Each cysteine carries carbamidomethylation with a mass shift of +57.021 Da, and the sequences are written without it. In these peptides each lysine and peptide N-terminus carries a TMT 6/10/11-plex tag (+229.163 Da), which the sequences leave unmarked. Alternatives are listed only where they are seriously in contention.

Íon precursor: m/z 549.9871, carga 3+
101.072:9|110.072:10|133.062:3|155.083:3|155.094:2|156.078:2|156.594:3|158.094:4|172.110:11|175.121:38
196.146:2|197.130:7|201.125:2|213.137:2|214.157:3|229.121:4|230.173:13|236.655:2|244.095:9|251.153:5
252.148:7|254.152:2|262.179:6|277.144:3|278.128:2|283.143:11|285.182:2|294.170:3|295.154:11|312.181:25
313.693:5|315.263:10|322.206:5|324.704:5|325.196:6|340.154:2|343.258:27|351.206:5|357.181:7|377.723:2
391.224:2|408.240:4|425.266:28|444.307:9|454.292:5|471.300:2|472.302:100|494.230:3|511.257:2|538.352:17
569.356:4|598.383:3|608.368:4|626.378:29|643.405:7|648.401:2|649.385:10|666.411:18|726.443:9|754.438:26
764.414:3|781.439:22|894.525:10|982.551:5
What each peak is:
175.12  y1 +R
312.18  y2 +H
156.59  y2++
425.27  y3 +L
213.14  y3++
538.35  y4 +L
666.41  y5 +Q
781.44  y6 +D
391.22  y6++
894.53  y7 +L
343.26  b1 +I
472.30  b2 +E
569.36  b3 +P
626.38  b4 +G
754.44  b5 +Q
982.55  b7 +LD
158.09  y1-NH3
294.17  y2-H2O
295.15  y2-NH3
408.24  y3-NH3
649.39  y5-NH3
325.20  y5-NH3++
764.41  y6-NH3
454.29  b2-H2O
608.37  b4-H2O
315.26  a1
444.31  a2
598.38  a4
726.44  a5
155.08  internal PG
201.13  internal LD-CO
229.12  internal LD
244.10  internal DQ
251.15  internal LH
283.14  internal PGQ
357.18  internal QLD
511.26  internal PGQLD
101.07  immonium Q
110.07  immonium H
230.17  intact tag
Match: IEPGQLDQLLHR
P(correct): 0.99
Mods: only the fixed ones; Formula: C70[13C]4H123N20[15N]O21; Calculated mass: 1646.9307 Da; Precursor mass error: +5.3 ppm; Backbone bonds with an ion: 11 of 11; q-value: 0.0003; Source protein: Pyruvate, phosphate dikinase (Dhaf_4251, B8FUI7); Position in protein: 368-379; Precursor neutral mass: 1646.939 Da

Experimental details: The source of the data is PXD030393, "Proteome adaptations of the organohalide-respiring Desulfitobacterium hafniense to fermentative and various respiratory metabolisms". The material is from Desulfitobacterium hafniense DCB-2. Experimental condition: strain: DCB-2; material: cells; extract: OFF-Gel peptide fraction; fraction: 05. The digest was prepared with trypsin. For these measurements the instrument was Orbitrap Fusion Lumos and fragmentation was done by HCD.